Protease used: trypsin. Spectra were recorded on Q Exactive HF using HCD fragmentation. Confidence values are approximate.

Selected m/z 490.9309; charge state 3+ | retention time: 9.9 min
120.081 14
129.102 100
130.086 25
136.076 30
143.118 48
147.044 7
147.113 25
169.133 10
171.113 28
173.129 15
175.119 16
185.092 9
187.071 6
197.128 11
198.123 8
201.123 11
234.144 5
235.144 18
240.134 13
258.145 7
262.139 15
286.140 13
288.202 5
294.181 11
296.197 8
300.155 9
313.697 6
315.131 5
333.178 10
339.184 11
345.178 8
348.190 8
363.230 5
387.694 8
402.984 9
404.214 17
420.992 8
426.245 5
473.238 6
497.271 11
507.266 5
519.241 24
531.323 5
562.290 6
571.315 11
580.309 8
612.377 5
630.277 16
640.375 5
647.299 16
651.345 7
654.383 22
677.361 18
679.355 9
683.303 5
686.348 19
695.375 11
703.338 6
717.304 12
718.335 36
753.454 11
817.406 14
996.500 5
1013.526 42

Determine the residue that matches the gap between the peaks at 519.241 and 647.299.
For a gap of 128.058, the match is glutamine (Q), with residue mass 128.059.

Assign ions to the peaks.
147.113 is y1+ +K, 262.139 is y2+ +D, 333.178 is y3+ +A, 404.214 is y4+ +A, 519.241 is y5+ +D, 647.299 is y6+ +Q, 718.335 is y7+ +A, 817.406 is y8+ +V, 1013.526 is y10+ +PV, 507.266 is y10++, 571.315 is y11++ +K, 679.355 is y13++ +SE, 201.123 is b2+ +IS, 654.383 is b6+, 753.454 is b7+ +V, 129.102 is y1-H2O+, 130.086 is y1-NH3+, 630.277 is y6-NH3+, 996.500 is y10-NH3+, 173.129 is a2+, 296.197 is PVV internal, 315.131 is AQD internal, 345.178 is SEK internal

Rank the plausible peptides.
1. ISEKPVVAQDAADK: 99%